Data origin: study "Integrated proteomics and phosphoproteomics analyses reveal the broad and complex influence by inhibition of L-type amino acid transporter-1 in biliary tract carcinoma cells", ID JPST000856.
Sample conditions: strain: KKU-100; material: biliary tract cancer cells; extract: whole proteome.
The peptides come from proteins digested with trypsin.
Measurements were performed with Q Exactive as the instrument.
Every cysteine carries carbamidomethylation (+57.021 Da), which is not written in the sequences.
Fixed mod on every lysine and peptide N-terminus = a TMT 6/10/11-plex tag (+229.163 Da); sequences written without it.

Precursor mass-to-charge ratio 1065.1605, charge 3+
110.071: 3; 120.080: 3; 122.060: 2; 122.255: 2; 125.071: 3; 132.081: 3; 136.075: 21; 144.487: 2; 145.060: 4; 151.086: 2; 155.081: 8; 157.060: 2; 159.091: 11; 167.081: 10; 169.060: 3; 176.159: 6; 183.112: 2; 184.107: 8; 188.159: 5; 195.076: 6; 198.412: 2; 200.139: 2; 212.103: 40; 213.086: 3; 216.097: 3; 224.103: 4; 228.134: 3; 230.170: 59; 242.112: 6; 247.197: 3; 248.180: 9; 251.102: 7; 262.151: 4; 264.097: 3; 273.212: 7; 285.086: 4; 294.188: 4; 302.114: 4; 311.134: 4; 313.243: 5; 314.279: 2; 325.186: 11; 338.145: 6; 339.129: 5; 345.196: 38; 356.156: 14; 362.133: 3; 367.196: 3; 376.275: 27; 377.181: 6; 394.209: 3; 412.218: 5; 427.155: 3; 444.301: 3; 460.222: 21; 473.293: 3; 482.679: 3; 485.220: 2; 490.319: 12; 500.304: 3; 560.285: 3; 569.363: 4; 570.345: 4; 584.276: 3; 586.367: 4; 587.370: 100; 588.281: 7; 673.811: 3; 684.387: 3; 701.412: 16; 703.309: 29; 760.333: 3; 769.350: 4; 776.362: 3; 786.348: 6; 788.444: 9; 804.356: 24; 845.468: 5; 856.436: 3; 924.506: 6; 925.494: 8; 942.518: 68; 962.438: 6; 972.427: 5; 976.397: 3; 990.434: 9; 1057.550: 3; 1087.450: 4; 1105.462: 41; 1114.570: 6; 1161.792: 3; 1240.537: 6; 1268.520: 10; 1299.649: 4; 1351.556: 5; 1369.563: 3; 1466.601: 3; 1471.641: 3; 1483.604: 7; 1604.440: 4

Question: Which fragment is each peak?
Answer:
y1: 376.28
y2: 490.32
y3: 587.37
y3 2+: 294.19
y4: 701.41
y5: 788.44
y6: 845.47
y7: 942.52
y8: 1057.55
y9: 1114.57
y11: 1299.65
b1: 345.20
b2: 460.22
b3: 588.28
b4: 703.31
b5: 804.36
b6: 990.43
b7: 1105.46
b8: 1268.52
b9: 1369.56
b10: 1483.60
y2-NH3: 473.29
y3-H2O: 569.36
y3-NH3: 570.35
y4-NH3: 684.39
y7-H2O: 924.51
y7-NH3: 925.49
b5-H2O: 786.35
b6-H2O: 972.43
b7-H2O: 1087.45
b9-H2O: 1351.56
b10-NH3: 1466.60
a3: 560.29
a5: 776.36
a6: 962.44
a8: 1240.54
int SG: 145.06
int PG: 155.08
int NP-CO: 184.11
int NL-CO: 200.14
int NP: 212.10
int DP: 213.09
int TN: 216.10
int PGS-H2O: 224.10
int NL: 228.13
int PGS: 242.11
int WD: 302.11
int PNL: 325.19
int PGSN: 356.16
int PNLS: 412.22
immonium Y: 136.08
immonium W: 159.09
cleaved tag: 230.17

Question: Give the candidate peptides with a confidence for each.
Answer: N[+0.9840]DQDTWDYTNPNLSGQGDPGSNPNK, 0.99

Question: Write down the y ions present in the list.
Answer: y1, y2, y3, y4, y5, y6, y7, y8, y9 and y11.

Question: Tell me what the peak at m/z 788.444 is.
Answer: Peak m/z 788.444 -> y5: the last 5 residues (SNPNK), charge 1+.

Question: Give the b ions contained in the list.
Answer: b1, b2, b3, b4, b5, b6, b7, b8, b9 and b10.

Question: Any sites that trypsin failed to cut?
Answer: The peptide contains none.